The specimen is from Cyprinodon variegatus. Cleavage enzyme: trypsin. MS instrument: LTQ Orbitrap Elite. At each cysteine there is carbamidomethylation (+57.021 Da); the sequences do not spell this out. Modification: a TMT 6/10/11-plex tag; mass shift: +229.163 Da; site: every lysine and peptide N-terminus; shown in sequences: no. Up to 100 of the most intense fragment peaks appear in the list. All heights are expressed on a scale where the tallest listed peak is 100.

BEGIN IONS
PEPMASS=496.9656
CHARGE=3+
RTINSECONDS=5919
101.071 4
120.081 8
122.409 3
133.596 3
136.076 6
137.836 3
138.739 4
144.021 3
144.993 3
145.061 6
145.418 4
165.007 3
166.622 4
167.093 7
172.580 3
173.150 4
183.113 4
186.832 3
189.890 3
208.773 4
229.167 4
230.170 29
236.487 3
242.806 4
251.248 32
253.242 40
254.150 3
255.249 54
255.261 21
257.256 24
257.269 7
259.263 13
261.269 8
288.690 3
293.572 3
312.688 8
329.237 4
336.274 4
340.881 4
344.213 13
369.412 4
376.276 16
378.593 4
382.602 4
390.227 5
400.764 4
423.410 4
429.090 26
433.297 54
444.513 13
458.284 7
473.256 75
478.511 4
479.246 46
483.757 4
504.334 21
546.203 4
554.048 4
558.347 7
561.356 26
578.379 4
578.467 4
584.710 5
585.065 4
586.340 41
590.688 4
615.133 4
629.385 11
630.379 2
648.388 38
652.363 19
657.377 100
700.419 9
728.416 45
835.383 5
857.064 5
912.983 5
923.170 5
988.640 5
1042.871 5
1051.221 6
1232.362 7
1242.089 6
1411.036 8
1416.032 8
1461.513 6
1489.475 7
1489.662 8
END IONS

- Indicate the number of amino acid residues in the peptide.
  A total of 11 residues.

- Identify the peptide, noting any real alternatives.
  NEIAALSGAGK (99%)

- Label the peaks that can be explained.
  b4 (657.377), b2 (473.256), y2 (433.297), b5 (728.416), b3 (586.340), y5 (648.388), tag ion (230.170), y4 (561.356), y3 (504.334), y1 (376.276), b1 (344.213), a4 (629.385), a5 (700.419), a3 (558.347), internal-SG (145.061), y5-H2O (630.379)